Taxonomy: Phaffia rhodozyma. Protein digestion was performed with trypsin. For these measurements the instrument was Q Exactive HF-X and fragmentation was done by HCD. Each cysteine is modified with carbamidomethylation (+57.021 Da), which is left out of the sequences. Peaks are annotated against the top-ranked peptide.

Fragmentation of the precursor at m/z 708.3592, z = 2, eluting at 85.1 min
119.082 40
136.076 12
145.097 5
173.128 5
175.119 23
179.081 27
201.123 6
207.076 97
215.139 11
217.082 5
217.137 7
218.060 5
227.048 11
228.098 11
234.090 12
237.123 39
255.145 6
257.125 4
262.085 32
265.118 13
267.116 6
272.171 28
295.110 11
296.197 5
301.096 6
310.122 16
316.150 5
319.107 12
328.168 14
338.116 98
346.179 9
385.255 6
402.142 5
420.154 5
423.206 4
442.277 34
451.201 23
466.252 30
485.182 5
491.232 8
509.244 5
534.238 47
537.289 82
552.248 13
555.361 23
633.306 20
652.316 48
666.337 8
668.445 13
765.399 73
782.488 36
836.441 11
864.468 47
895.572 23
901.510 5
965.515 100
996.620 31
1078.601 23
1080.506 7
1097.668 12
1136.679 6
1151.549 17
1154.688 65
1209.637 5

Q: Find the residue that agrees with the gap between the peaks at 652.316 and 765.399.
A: Subtraction gives 113.083, which matches the residue mass of leucine or isoleucine (L/I) (113.084).

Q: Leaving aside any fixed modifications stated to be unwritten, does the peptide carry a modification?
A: Yes. Present: carbamylation on the N-terminus.

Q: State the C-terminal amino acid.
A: Arginine, symbol R.

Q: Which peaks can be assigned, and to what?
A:
m/z 175.119: y1 +R
m/z 466.252: y4 +PGH
m/z 537.289: y5 +A
m/z 652.316: y6 +D
m/z 765.399: y7 +I
m/z 864.468: y8 +V
m/z 965.515: y9 +T
m/z 1078.601: y10 +I
m/z 1209.637: y11 +M
m/z 207.076: b1 +[+43.0058]-Y
m/z 338.116: b2 +M
m/z 451.201: b3 +I
m/z 552.248: b4 +T
m/z 534.238: b4-H2O
m/z 633.306: b5-H2O
m/z 179.081: a1
m/z 310.122: a2
m/z 423.206: a3
m/z 173.128: int(TV-CO)
m/z 201.123: int(TV)
m/z 215.139: int(IT)
m/z 328.168: int(MIT-H2O)
m/z 346.179: int(MIT)
m/z 136.076: immonium Y

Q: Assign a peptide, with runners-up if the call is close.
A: [+43.0058]-YMITVIDAPGHR
Match confidence: probable

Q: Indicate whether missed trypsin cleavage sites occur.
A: No missed sites.